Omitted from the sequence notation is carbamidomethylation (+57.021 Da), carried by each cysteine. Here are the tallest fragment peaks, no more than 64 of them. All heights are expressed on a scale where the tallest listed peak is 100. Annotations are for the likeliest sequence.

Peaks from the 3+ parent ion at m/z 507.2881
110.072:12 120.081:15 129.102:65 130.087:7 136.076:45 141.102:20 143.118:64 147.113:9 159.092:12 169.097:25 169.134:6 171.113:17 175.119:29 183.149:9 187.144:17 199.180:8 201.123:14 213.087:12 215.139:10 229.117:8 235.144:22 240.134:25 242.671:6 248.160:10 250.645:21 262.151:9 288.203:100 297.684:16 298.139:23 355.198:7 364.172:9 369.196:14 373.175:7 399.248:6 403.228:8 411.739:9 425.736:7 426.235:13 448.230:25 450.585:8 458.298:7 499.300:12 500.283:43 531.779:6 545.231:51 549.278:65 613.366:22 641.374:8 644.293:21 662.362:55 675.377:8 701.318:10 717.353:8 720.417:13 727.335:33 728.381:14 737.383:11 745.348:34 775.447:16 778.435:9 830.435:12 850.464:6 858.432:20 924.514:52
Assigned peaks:
143.118  a2
171.113  b2
175.119  y1
250.645  y4++
288.203  y2
298.139  internal-PAE
355.198  internal-EKP
403.228  y3
426.235  internal-PAEK
450.585  y12+++
500.283  y4
613.366  y5
675.377  y12++
924.514  y8
Interpretation: AVPAEKPVDLPDLR
Probability correct: 0.99
Monoisotopic mass: 1518.8406 Da; Mass error: +1.2 ppm; Precursor neutral mass: 1518.842 Da; Order taken from the database: A1-V2, P3-K6, P7-D9
Probable co-eluting peptide: REGSDVTIITWSR, charge 3, m/z 507.27; its peaks: y2 262.151, y3 448.230, b5 545.231, y4 549.278, y5 662.362, b7 745.348, y6 775.447, b8 858.432

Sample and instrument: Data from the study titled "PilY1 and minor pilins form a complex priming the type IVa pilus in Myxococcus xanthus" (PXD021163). The sample derives from Myxococcus xanthus DK 1622. Digest: trypsin. Data were collected on Q Exactive.